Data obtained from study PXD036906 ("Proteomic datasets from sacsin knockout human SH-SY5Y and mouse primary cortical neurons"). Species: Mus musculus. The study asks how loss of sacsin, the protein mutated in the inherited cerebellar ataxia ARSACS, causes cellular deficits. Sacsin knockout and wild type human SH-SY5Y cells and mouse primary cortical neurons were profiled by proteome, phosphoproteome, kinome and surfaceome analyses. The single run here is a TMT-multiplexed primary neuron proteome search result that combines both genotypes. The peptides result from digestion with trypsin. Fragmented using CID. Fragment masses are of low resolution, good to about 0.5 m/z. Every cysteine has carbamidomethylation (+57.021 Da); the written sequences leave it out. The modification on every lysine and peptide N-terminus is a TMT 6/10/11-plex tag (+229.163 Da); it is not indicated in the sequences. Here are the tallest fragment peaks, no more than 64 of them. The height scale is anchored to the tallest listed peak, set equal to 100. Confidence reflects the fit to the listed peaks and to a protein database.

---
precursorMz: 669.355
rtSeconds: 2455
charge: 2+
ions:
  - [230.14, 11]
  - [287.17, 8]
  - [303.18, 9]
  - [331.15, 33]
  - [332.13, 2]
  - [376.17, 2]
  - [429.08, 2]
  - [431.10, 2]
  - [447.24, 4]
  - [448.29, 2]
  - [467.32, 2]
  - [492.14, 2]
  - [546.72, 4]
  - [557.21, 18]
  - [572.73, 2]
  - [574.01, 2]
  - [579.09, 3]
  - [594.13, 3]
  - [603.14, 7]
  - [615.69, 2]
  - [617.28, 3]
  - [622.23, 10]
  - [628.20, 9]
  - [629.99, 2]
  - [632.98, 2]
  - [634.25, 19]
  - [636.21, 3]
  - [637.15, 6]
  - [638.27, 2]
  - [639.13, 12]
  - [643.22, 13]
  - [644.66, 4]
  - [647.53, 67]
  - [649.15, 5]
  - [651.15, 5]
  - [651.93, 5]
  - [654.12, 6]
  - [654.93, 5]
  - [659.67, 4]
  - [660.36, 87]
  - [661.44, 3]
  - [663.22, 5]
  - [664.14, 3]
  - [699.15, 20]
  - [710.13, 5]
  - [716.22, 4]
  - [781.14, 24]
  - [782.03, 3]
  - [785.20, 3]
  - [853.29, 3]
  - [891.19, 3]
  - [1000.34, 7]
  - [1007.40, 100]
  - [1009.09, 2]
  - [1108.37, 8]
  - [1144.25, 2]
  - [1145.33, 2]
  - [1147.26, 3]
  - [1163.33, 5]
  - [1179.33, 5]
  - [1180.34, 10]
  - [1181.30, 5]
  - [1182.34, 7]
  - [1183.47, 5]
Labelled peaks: y5+ at 639.13, y6+ at 710.13, y7+ at 781.14, y9+ at 1007.40, b1+ at 331.15, b3+ at 557.21, b4+ at 628.20, b5+ at 699.15, b7+ at 853.29, b8+ at 1000.34, b9+ at 1163.33, y5-NH3+ at 622.23, a1+ at 303.18, precursor-H2O++ at 660.36, y7+ isotope at 782.03
Leading candidate: TPEAAPGFYR - high
Modified residues: only the fixed ones
Formula: C59[13C]4H93N14[15N]O17
Bond coverage: 7 of 9
Neutral mass: 1336.695 Da
Residues the ladder does not order: P2-E3, P6-G7